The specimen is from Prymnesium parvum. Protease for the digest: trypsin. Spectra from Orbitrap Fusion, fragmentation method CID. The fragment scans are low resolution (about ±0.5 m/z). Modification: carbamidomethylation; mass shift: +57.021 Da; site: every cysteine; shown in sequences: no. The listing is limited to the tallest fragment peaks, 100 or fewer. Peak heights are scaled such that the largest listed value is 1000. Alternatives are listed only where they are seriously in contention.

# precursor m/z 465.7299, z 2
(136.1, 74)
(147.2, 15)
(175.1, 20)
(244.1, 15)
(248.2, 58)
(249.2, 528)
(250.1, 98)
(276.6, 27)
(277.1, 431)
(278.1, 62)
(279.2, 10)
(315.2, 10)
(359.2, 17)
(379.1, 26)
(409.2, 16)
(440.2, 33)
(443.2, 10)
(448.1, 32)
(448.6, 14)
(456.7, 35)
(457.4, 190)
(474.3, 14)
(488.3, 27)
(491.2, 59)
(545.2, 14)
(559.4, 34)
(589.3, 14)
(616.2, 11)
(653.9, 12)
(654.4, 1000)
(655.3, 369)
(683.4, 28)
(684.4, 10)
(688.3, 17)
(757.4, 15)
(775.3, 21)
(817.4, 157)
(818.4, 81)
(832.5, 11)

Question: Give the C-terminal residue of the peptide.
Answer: Lysine (K)

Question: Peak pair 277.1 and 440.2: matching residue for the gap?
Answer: Gap: 163.1 | Match: tyrosine (Y) | Residue mass: 163.1

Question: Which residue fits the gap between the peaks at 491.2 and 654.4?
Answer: Gap: 163.2 | Match: tyrosine (Y) | Residue mass: 163.1

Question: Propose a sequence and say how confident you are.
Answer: IYYNETK
Probability correct: 0.99
Not ruled out: none

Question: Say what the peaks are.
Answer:
  136.1 Imm-Y
  248.2 y2
  249.2 a2
  277.1 b2
  440.2 b3
  456.7 parent-H2O^2+
  491.2 y4
  654.4 y5
  655.3 y5 isotope
  683.4 b5
  684.4 b5 isotope
  817.4 y6
  818.4 y6 isotope

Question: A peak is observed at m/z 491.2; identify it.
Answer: The m/z 491.2 peak is y4, meaning the last 4 residues (NETK), charge 1+.

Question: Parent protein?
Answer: Lipoyl-binding domain-containing protein (AB1Y20_006691, A0AB34J1H3), residues 167 to 173.